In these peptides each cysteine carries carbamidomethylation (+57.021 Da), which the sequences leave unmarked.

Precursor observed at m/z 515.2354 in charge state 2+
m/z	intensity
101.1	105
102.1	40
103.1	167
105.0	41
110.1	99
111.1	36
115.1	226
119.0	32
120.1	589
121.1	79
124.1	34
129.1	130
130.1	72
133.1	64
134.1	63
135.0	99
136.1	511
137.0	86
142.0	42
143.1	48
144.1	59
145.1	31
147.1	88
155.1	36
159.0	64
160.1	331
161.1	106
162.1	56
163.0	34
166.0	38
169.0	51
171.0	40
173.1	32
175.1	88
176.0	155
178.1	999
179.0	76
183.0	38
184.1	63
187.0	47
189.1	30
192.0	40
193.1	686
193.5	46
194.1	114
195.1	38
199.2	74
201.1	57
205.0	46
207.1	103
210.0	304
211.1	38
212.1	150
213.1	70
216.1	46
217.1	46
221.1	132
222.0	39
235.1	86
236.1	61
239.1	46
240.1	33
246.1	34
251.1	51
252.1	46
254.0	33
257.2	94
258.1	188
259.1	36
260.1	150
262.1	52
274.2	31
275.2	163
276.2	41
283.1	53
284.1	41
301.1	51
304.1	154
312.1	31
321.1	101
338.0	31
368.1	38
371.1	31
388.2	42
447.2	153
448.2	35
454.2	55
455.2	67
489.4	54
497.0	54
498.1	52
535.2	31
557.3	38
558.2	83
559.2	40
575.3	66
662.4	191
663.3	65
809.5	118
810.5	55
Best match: GYFSQGDQK, 99%
Modifications: none
Molecular formula: C45H64N12O16
Calculated mass: 1028.4563 Da
Error: -0.1 ppm
Backbone bonds with an ion: 6 of 8
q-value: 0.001
Observed mass: 1028.456 Da
Order taken from the database: G1-Y2, G6-D7
Annotation: 193.1 [a2] | 120.1 [imm. F] | 136.1 [imm. Y] | 662.4 [y6] | 258.1 [y2-NH3] | 275.2 [y2] | 447.2 [y4] | 221.1 [b2] | 129.1 [y1-H2O] | 809.5 [y7] | 257.2 [y2-H2O] | 147.1 [y1] | 455.2 [b4] | 575.3 [y5] | 663.3 [y6 M+1] | 810.5 [y7 M+1] | 557.3 [y5-H2O] | 448.2 [y4 M+1]

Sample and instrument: Digested with trypsin. Fragment ions were generated by HCD. Fragment masses are of low resolution, good to about 0.5 m/z.